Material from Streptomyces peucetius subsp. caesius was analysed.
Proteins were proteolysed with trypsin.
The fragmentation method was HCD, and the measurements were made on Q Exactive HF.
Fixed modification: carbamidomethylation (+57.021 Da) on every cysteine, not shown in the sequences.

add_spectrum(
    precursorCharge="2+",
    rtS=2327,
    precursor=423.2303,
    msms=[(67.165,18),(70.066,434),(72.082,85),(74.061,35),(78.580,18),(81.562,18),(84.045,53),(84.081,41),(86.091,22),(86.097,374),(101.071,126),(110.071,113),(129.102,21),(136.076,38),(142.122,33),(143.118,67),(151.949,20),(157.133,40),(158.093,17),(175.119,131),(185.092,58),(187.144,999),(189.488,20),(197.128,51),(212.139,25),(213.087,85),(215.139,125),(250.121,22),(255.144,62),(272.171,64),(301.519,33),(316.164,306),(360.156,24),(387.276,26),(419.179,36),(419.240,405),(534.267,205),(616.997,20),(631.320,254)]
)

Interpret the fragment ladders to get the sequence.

The precursor at m/z 423.2303 with charge 2+ has a neutral mass of 844.446 Da.

With water plus a proton (19.018) as the starting point, the y ladder from the C-terminus reads:
y1 175.119: +156.101 = R
y2 272.171: +97.052 = P
y3 419.240: +147.069 = F
y4 534.267: +115.027 = D
y5 631.320: +97.053 = P
The last y ion falls 214.13 short of MH+, which corresponds to a mass that would fit L/I + T

Together the steps give [214.13]PDFPR, with each open stretch written as its mass.

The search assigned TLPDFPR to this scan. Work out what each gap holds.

214.13 Da is TL, whose residues add up to 214.132.
The whole peptide comes to 844.444 Da, against 844.446 measured.

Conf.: 0.99
Peak annotations: 70.066 imm(P), 74.061 a1, 86.097 imm(L/I), 158.093 y1-NH3, 175.119 y1, 185.092 int PD-CO, 187.144 a2, 197.128 b2-H2O, 213.087 int PD, 215.139 b2, 255.144 y2-NH3, 272.171 y2, 316.164 y5^2, 360.156 int PDF, 419.240 y3, 534.267 y4, 631.320 y5